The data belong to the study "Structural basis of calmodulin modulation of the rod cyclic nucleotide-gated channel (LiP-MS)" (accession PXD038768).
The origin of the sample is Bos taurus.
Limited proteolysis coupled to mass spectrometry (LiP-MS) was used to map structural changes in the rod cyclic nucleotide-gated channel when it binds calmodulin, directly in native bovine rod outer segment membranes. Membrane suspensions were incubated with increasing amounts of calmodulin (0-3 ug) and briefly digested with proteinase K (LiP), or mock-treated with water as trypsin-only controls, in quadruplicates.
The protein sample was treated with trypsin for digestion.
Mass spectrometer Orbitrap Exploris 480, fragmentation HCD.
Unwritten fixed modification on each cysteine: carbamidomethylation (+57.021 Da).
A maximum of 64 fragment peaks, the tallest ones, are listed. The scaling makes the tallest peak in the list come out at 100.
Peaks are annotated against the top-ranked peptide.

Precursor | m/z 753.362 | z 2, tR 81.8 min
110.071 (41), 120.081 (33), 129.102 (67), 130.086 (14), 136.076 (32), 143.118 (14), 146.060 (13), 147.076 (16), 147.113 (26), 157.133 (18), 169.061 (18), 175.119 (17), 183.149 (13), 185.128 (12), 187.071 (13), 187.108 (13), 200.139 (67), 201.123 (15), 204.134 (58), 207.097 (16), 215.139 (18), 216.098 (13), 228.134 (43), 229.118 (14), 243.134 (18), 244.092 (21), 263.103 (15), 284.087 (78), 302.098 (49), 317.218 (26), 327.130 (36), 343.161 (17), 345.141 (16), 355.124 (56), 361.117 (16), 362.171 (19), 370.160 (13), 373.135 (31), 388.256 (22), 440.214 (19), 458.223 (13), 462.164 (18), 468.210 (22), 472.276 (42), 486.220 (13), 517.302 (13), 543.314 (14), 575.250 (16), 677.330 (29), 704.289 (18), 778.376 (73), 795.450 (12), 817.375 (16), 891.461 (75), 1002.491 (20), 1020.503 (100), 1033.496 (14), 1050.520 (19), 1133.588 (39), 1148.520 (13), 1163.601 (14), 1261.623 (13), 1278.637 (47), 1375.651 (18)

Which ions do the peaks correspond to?
129.102 y1-H2O; 130.086 y1-NH3; 147.113 y1; 157.133 int. AL-CO; 169.061 b2-H2O; 185.128 int. AL; 187.071 b2; 187.108 y2-NH3; 204.134 y2; 215.139 int. LT; 243.134 int. LE; 244.092 int. GDA; 284.087 b3-H2O; 302.098 b3; 317.218 y3; 345.141 a4; 355.124 b4-H2O; 361.117 int. CEA; 373.135 b4; 388.256 y4; 458.223 a5; 462.164 int. TCEA; 468.210 b5-H2O; 486.220 b5; 517.302 y5; 677.330 y6; 778.376 y7; 891.461 y8; 1002.491 y9-H2O; 1020.503 y9; 1133.588 y10

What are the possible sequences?
EGDALELTCEAIGK (99%)

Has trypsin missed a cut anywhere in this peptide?
It has none.

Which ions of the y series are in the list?
y1, y2, y3, y4, y5, y6, y7, y8, y9 and y10.

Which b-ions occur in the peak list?
b2, b3, b4 and b5.